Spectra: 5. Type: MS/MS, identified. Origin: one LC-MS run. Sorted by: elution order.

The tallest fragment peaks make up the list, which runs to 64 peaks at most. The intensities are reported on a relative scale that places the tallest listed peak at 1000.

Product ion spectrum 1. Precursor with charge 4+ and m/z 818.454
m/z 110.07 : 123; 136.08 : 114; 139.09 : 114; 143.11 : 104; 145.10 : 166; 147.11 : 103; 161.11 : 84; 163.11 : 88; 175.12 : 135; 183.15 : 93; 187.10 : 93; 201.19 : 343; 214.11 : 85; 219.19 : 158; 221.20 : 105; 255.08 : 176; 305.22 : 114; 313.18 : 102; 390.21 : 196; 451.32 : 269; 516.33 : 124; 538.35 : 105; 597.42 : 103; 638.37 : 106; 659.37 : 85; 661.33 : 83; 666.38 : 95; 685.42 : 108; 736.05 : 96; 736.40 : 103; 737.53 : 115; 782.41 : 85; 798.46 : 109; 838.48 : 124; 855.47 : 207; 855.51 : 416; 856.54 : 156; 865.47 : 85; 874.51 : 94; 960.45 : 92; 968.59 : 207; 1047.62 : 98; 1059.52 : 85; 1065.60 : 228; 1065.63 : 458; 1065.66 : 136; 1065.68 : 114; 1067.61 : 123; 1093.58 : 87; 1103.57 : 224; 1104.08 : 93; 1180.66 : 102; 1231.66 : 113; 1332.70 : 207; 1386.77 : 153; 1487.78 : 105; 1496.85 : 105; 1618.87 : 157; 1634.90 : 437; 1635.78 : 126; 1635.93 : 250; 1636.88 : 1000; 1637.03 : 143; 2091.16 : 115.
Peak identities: 175.12 [y1], 516.33 [b3^2], 736.05 [b14^3], 737.53 [b1], 782.41 [b8-17^2], 838.48 [y8-17], 855.51 [y8], 865.47 [y17-18^2], 968.59 [y9], 1047.62 [y10-18], 1065.63 [y10], 1180.66 [y11], 1386.77 [b6], 2091.16 [b13]
Interpretation: [iTRAQ8plex]-K[iTRAQ8plex]FFPEEHGPVTNVDPIGNSPVIIR
Probability correct: 90%
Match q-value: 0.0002

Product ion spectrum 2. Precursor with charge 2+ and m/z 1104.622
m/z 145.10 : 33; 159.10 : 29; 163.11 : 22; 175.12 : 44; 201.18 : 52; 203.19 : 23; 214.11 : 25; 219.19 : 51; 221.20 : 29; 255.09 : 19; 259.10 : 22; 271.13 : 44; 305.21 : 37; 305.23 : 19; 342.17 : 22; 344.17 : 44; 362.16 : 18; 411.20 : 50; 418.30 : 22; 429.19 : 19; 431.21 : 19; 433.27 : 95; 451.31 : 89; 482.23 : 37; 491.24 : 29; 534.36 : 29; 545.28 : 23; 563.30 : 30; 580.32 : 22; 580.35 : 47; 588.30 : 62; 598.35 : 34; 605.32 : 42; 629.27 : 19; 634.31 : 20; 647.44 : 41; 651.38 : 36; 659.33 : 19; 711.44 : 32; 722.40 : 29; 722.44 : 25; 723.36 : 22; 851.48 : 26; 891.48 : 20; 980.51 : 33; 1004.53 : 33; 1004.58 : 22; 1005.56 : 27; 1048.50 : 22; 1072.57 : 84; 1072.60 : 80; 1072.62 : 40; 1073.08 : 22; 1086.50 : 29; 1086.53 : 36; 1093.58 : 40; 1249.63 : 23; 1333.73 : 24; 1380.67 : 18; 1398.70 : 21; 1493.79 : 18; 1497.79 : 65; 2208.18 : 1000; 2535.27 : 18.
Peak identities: 305.21 [cleaved tag], 433.27 [b1], 451.31 [y1], 534.36 [y2-64], 598.35 [y2], 647.44 [y3-64], 651.38 [b3], 711.44 [y3], 980.51 [b6], 1072.60 [parent-64^2], 1093.58 [b7], 1249.63 [b9-18], 1380.67 [b10-18], 1398.70 [b10], 2208.18 [parent]
Interpretation: [iTRAQ8plex]-QFAAEEISSMVLM[Oxidation]K[iTRAQ8plex]
Probability correct: 90%
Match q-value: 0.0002

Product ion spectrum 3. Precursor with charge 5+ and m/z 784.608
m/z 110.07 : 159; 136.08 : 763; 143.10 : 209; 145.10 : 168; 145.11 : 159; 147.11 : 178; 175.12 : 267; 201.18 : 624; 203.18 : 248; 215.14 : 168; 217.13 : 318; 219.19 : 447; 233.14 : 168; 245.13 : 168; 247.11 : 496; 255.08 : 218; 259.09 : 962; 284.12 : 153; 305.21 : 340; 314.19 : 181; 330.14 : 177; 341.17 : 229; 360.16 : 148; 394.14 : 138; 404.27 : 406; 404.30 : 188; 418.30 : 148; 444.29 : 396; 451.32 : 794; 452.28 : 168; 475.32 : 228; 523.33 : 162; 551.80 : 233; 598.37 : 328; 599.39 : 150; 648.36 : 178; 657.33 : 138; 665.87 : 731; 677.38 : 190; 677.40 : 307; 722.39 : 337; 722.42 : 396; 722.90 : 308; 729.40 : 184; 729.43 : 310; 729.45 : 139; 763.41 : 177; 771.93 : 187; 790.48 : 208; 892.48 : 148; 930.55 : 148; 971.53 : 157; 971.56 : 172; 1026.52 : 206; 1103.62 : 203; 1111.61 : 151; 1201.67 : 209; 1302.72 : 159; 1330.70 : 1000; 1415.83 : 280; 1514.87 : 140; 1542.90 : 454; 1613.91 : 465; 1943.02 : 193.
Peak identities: 136.08 [Imm-Y], 305.21 [cleaved tag], 451.32 [y1], 475.32 [b2], 551.80 [b7^2], 665.87 [b9^2], 722.42 [b10^2], 729.43 [y3], 892.48 [y4], 971.53 [b15^2], 1201.67 [b8], 1302.72 [a9], 1330.70 [b9], 1542.90 [b11], 1613.91 [b12]
Interpretation: [iTRAQ8plex]-VALQRDDVELVAVNDPFITTDYM[Oxidation]TYMFK[iTRAQ8plex]
Probability correct: 90%
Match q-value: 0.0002

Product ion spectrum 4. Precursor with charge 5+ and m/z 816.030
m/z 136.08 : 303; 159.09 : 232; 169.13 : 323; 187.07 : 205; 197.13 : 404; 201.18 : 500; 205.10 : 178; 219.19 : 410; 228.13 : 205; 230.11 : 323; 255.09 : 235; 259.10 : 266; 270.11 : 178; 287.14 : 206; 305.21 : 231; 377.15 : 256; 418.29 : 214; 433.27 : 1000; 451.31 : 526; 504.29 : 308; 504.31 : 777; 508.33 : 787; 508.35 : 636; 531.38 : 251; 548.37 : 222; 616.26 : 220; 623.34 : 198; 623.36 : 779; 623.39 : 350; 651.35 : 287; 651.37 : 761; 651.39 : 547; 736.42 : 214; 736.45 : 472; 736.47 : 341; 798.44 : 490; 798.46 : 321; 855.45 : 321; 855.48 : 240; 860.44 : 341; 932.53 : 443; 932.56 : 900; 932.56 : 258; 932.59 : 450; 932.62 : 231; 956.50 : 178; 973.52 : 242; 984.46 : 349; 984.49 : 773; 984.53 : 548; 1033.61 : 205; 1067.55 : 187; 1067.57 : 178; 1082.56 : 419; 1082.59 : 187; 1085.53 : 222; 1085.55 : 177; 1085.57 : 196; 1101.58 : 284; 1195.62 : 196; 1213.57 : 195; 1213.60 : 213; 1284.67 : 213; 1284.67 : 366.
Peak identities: 305.21 [cleaved tag], 433.27 [b1], 451.31 [y1], 504.31 [b2], 508.35 [y2], 623.36 [y3], 623.39 [a3], 651.39 [b3], 736.45 [y4], 798.44 [b4], 855.45 [b5], 932.56 [y6], 956.50 [a6], 984.53 [b6], 1033.61 [y7], 1067.55 [b7-18], 1085.55 [b7], 1195.62 [b8-18], 1213.60 [b8], 1284.67 [b9]
Interpretation: [iTRAQ8plex]-QAFFGETQAEGGFDANVVATANILESATPVIDGK[iTRAQ8plex]
Probability correct: 90%
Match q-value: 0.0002

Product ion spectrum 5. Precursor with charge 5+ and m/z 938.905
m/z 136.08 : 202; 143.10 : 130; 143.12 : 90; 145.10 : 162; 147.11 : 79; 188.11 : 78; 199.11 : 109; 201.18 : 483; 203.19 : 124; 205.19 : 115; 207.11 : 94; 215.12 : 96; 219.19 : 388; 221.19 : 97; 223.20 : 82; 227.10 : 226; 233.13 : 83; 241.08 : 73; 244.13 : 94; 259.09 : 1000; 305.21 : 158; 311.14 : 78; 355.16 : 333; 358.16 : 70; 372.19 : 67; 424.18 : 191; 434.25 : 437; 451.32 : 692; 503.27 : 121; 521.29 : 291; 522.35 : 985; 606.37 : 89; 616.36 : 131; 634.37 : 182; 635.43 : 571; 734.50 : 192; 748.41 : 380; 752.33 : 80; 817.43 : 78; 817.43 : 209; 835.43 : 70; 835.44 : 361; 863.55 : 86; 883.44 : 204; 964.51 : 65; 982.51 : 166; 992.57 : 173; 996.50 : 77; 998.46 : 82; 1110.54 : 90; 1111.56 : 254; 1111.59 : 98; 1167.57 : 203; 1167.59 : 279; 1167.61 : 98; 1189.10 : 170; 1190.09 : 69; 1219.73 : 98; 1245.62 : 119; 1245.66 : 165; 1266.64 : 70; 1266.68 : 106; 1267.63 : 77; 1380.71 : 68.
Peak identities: 136.08 [Imm-Y], 199.11 [int(PE-28)], 227.10 [int(PE)], 305.21 [cleaved tag], 311.14 [int(FY)], 355.16 [int(PEQ)], 358.16 [int(EEV)], 434.25 [b1], 451.32 [y1], 503.27 [b2-18], 521.29 [b2], 522.35 [y2], 606.37 [a3], 616.36 [b3-18], 634.37 [b3], 635.43 [y3], 734.50 [y4], 748.41 [b4], 817.43 [b5-18], 835.44 [b5], 863.55 [y5], 964.51 [b6-18], 982.51 [b6], 1167.59 [b8], 1189.10 [b16^2], 1219.73 [y9], 1245.66 [b17^2], 1266.68 [b9]
Interpretation: [iTRAQ8plex]-ESINSFQGVLDGK[iTRAQ8plex]YDDLPEQSFYMVGGIEEVIAK[iTRAQ8plex]
Probability correct: 90%
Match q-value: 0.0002

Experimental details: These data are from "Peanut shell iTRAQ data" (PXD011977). The origin of the sample is Arachis hypogaea. Recorded for this sample: run type: fraction series; material: shell; extract: high-pH reversed-phase peptide fraction; itraq channels: mixed treatment conditions. Proteolysis was carried out with trypsin. Run on TripleTOF 5600.